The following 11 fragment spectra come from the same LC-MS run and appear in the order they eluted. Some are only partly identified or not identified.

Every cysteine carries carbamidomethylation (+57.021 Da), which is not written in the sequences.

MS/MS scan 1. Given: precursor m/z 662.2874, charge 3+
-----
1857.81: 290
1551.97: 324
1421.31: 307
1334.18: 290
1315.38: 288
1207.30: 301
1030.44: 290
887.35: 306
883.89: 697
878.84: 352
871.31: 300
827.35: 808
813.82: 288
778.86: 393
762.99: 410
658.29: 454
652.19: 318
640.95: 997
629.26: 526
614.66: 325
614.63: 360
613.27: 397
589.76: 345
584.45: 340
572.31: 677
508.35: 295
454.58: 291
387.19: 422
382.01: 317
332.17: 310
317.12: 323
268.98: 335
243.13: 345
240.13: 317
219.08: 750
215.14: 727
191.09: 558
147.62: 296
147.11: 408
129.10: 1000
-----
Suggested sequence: M(+15.99)ALSSSHSSEGRS(+79.97)PPSSGK - 30%; M(+15.99)ALSSSHS(+79.97)SEGRSPPSSGK - 10%; M(+15.99)ALSSS(+79.97)HSSEGRSPPSSGK - 10%; M(+15.99)ALSS(+79.97)SHSSEGRSPPSSGK - 5%; anything else - 45%
The fragments leave the site open.
Precursor neutral mass: 1983.840 Da
Assignments under the best match: 129.10 is y1-H2O, 640.95 is prec-CH4SO^3, 827.35 is y16^2, 219.08 is b2, 883.89 is y17^2, 572.31 is y6, 191.09 is a2, 658.29 is b13-H3PO4^2, 147.11 is y1, 613.27 is y18^3, 332.17 is b3

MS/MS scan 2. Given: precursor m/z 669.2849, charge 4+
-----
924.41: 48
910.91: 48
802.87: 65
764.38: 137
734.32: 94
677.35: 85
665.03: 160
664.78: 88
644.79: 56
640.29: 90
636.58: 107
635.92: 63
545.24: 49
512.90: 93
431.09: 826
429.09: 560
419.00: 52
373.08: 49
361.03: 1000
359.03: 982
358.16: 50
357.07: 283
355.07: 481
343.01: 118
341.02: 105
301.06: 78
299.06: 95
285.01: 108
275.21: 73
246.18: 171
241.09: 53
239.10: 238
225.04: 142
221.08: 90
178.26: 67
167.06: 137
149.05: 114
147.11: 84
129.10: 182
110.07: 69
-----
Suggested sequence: QRGS(+79.97)ETDTDSEVHESASDKDSVSK - 25%; QRGSET(+79.97)DTDSEVHESASDKDSVSK - 10%; QRGSETDTDSEVHESASDKDSVS(+79.97)K - 10%; anything else - 55%
The fragments leave the site open.
Precursor neutral mass: 2673.110 Da
Assignments under the best match: 129.10 is y1-H2O, 665.03 is prec-NH3^4, 664.78 is prec-H2O^4, 147.11 is y1, 110.07 is imm(H), 802.87 is y15^2, 644.79 is prec-H3PO4^4, 910.91 is y17^2

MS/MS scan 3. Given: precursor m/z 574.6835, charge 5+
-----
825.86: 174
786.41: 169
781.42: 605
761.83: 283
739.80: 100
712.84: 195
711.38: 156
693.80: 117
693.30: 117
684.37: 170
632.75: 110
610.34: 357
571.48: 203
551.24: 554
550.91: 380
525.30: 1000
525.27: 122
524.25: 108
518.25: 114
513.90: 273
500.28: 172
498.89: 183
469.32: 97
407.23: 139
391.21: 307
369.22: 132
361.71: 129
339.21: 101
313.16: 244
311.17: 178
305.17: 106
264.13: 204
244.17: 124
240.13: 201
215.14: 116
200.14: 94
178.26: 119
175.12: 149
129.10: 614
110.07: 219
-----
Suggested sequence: RSS(+79.97)PSNRPPDGPGHQPAAAKPPSPAQGK - 65%; RS(+79.97)SPSNRPPDGPGHQPAAAKPPSPAQGK - 15%; anything else - 20%
The fragments leave the site open.
Precursor neutral mass: 2868.381 Da
Assignments under the best match: 129.10 is y1-H2O, 781.42 is y8, 551.24 is b15^3 isotope, 550.91 is b15^3, 610.34 is y13^2, 391.21 is y8^2, 761.83 is b14^2, 313.16 is b3-H3PO4, 110.07 is imm(H), 240.13 is int(PAA), 712.84 is b14-H3PO4^2, 311.17 is int(PAAA), 825.86 is b15^2, 500.28 is y5, 684.37 is y7, 407.23 is y13^3, 693.80 is b13^2 isotope, 693.30 is b13^2

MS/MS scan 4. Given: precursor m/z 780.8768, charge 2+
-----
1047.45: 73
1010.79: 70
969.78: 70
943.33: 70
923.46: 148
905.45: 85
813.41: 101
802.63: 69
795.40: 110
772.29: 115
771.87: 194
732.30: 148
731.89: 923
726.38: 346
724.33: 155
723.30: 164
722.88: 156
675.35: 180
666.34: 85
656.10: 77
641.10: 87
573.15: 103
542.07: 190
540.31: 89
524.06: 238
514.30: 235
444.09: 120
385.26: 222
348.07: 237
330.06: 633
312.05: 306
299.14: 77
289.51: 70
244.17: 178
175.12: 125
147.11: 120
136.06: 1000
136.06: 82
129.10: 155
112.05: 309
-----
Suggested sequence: LPNSKQS(+79.97)PDEPLR - 95%
PTMs: phosphorylation on S7; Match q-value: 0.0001; Organism: Mus musculus; Precursor neutral mass: 1559.739 Da
Assignments: 731.89 is prec-H3PO4^2, 726.38 is y6, 514.30 is y4, 385.26 is y3, 771.87 is prec-H2O^2, 675.35 is y12-H3PO4^2, 724.33 is y12^2, 923.46 is y8-H3PO4, 175.12 is y1, 795.40 is y7-H3PO4, 540.31 is b5, 299.14 is int(PNS), 1047.45 is b9

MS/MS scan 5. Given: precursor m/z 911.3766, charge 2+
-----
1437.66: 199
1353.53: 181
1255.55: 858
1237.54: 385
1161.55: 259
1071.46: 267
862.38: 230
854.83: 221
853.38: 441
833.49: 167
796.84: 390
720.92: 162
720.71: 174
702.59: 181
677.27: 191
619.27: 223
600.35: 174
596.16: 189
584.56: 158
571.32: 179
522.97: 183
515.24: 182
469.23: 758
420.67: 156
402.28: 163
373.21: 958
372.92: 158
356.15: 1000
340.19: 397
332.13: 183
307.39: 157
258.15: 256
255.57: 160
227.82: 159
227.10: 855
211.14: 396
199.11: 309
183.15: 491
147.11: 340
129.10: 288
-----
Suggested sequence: LPEEPSS(+79.97)EDEQQPEK - 95%; LPEEPS(+79.97)SEDEQQPEK - 5%
The fragments leave the site open.
PTMs: phosphorylation on S7; Organism: Mus musculus; Precursor neutral mass: 1820.739 Da
Assignments under the best match: 356.15 is int(PEE), 373.21 is y3, 1255.55 is y11-H3PO4, 227.10 is int(PE), 469.23 is b4, 183.15 is a2, 340.19 is b3, 211.14 is b2, 147.11 is y1, 199.11 is int(PE-CO), 129.10 is y1-H2O, 1071.46 is y9-H3PO4, 258.15 is y2-H2O, 854.83 is y14^2, 677.27 is y11^2, 596.16 is int(PSS(+79.97)ED), 1353.53 is y11

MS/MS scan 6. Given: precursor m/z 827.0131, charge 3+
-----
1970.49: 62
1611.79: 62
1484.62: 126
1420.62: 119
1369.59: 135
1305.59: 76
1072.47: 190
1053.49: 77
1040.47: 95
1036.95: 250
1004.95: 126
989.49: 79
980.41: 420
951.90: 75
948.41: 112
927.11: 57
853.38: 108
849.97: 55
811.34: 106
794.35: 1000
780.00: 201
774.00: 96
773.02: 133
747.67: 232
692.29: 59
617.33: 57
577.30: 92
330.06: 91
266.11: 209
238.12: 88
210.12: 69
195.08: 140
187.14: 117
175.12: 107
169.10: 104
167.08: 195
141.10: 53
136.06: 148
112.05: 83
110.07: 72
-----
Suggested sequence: AS(+79.97)PALGSGHHDGSGDSLEM(+15.99)SSLDR - 90%
PTMs: phosphorylation on S2 and oxidation on M19; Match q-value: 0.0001; Precursor neutral mass: 2478.017 Da
Assignments: 794.35 is prec-H3PO4^3, 980.41 is y19^2, 1036.95 is y20^2, 747.67 is y22^3, 1072.47 is y21^2, 1369.59 is y13, 1484.62 is y14, 1004.95 is y20-CH4SO^2, 1420.62 is y14-CH4SO, 948.41 is y19-CH4SO^2, 853.38 is y7, 175.12 is y1, 811.34 is y15^2, 169.10 is int(PA), 1040.47 is y21-CH4SO^2, 577.30 is y5, 238.12 is b3-H3PO4, 989.49 is y9-CH4SO, 1053.49 is y9, 1305.59 is y13-CH4SO, 951.90 is y18^2, 110.07 is imm(H), 141.10 is int(PA-CO)

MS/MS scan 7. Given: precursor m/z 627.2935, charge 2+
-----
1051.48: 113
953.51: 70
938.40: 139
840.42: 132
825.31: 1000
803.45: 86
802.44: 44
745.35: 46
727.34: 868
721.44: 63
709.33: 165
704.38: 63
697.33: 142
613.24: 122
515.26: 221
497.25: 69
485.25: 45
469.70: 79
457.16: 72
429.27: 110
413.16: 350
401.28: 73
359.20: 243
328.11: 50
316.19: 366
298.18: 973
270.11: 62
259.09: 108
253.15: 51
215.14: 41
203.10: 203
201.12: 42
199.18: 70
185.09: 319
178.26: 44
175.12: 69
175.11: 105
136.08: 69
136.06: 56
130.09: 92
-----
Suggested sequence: TTLLPDSS(+79.97)PSR - 75%; TTLLPDS(+79.97)SPSR - 25%
The fragments leave the site open.
Organism: Mus musculus; Precursor neutral mass: 1252.572 Da
Assignments under the best match: 825.31 is y7, 298.18 is b3-H2O, 727.34 is y7-H3PO4, 316.19 is b3, 413.16 is y7^2, 185.09 is b2-H2O, 359.20 is y3, 515.26 is y5-H3PO4, 203.10 is b2, 938.40 is y8, 840.42 is y8-H3PO4, 613.24 is y5, 1051.48 is y9, 429.27 is b4, 175.11 is a2, 469.70 is y8^2, 401.28 is a4, 953.51 is y9-H3PO4, 175.12 is y1, 215.14 is int(TL)

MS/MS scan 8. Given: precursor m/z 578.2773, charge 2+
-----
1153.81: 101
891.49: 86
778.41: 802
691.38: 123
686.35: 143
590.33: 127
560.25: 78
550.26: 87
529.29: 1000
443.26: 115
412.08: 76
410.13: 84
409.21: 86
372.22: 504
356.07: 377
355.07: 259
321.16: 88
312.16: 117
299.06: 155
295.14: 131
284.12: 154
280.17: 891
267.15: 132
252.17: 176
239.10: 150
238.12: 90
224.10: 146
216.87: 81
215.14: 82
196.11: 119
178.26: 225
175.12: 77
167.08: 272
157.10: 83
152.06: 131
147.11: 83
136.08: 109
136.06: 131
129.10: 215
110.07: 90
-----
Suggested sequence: S(+79.97)PLSTFAPQK - 99%
PTMs: phosphorylation on S1; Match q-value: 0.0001; Organism: Mus musculus; Precursor neutral mass: 1154.540 Da
Assignments: 529.29 is prec-H3PO4^2, 280.17 is b3-H3PO4, 778.41 is y7, 372.22 is y3, 167.08 is b2-H3PO4, 129.10 is y1-H2O, 686.35 is b7-H3PO4, 590.33 is y5, 691.38 is y6, 443.26 is y4, 891.49 is y8, 147.11 is y1

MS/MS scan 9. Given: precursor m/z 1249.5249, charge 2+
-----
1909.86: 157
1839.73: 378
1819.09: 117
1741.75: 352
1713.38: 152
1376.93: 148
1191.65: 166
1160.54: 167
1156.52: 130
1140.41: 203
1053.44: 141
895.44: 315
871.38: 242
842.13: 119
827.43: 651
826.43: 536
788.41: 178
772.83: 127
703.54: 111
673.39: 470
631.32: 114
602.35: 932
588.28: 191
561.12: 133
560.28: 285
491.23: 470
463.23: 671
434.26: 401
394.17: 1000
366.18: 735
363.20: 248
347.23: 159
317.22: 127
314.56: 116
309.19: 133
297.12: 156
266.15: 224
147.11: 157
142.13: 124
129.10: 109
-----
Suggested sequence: (-17.03)-QQGPPPAPANDS(+79.97)DNEEDAPASSLK - 99%
PTMs: cyclisation to pyroglutamate on the N-terminus and phosphorylation on S12; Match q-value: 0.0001; Organism: Mus musculus; Precursor neutral mass: 2497.035 Da
Assignments: 394.17 is b4, 602.35 is y6, 366.18 is a4, 463.23 is a5, 673.39 is y7, 491.23 is b5, 434.26 is y4, 1839.73 is y17, 1741.75 is y17-H3PO4, 560.28 is a6, 363.20 is int(PPPA), 871.38 is y17-H3PO4^2, 266.15 is int(PPA), 588.28 is b6, 788.41 is y8, 1160.54 is y11, 347.23 is y3, 1909.86 is y19-H3PO4, 147.11 is y1, 297.12 is b3, 129.10 is y1-H2O

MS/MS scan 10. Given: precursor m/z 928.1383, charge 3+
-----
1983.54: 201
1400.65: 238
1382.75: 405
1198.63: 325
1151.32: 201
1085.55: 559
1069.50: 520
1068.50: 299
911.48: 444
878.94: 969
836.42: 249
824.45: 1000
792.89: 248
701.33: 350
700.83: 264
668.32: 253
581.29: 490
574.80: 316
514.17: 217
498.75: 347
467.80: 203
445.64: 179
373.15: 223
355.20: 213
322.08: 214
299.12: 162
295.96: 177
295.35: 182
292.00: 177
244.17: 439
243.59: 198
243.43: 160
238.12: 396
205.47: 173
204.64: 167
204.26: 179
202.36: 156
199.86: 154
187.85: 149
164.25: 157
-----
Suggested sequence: KADTTTPTPTAILAPGS(+79.97)PASPPGSLEPK - 90%
PTMs: phosphorylation on S17; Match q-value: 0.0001; Organism: Mus musculus; Precursor neutral mass: 2781.393 Da
Assignments: 824.45 is y8, 1085.55 is b11, 581.29 is int(PPGSLE), 911.48 is y9, 244.17 is y2, 1382.75 is b14, 701.33 is y14^2 isotope, 498.75 is b10-H2O^2, 1198.63 is b12, 574.80 is y12-H3PO4^2, 700.83 is y14^2, 792.89 is y16^2, 1400.65 is y14, 322.08 is int(PGS(+79.97)), 355.20 is y3-H2O

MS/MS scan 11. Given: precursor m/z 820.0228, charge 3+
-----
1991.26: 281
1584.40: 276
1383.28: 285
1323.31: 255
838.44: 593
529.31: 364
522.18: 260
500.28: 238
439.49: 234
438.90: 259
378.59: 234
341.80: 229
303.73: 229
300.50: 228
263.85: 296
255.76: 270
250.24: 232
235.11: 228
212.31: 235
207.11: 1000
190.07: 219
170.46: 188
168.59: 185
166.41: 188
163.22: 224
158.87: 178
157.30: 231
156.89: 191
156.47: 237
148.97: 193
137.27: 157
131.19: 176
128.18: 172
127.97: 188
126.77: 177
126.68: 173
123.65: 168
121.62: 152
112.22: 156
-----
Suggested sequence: SFGS(+79.97)GTELGHWVTT(+79.97)PPDIPGSR - 20%; SFGSGTELGHWVT(+79.97)T(+79.97)PPDIPGSR - 15%; SFGS(+79.97)GTELGHWVT(+79.97)TPPDIPGSR - 10%; SFGSGT(+79.97)ELGHWVTT(+79.97)PPDIPGSR - 10%; anything else - 45%
The fragments leave the site open.
Precursor neutral mass: 2457.047 Da
Assignments under the best match: 207.11 is a2, 838.44 is y8, 529.31 is y5, 235.11 is b2

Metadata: The sample was obtained from Mus musculus. The study asks how loss of the nuclear-envelope phosphatase CTDNEP1 drives MYC-amplified medulloblastoma. Label-free phosphoproteomics compared primary cerebellar neural progenitor cells from Ctdnep1 conditional knockout mice with control mice to find candidate CTDNEP1 substrates. Proteins were digested with trypsin. Instrument for these spectra: LTQ Orbitrap Elite.